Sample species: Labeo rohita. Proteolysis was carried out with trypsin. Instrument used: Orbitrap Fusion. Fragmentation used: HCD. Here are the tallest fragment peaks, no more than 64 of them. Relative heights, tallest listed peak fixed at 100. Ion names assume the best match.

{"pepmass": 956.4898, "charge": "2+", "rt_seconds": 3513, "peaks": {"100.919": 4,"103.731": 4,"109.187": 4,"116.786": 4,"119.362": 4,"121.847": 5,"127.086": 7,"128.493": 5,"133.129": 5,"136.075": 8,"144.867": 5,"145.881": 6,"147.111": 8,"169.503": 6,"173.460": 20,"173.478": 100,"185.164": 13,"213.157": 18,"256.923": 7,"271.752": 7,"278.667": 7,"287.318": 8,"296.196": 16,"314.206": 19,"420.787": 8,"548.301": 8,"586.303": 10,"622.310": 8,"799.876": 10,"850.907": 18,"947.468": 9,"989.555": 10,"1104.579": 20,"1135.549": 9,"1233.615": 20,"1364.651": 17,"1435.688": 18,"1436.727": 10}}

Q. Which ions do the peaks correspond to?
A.
ion	m/z
y1 +K	147.111
y9	989.555
y10 +D	1104.579
y11 +E	1233.615
y12 +M	1364.651
y13 +A	1435.688
y14(2+) +Y	799.876
b2 +VL	213.157
b3 +T	314.206
b5 +YA	548.301
b3-18	296.196
a2	185.164
precursor-18(2+)	947.468
Imm-Y	136.075

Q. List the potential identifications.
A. VLTYAMEDSAINKDTLK, 99%

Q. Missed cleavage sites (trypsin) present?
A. 1: after K13.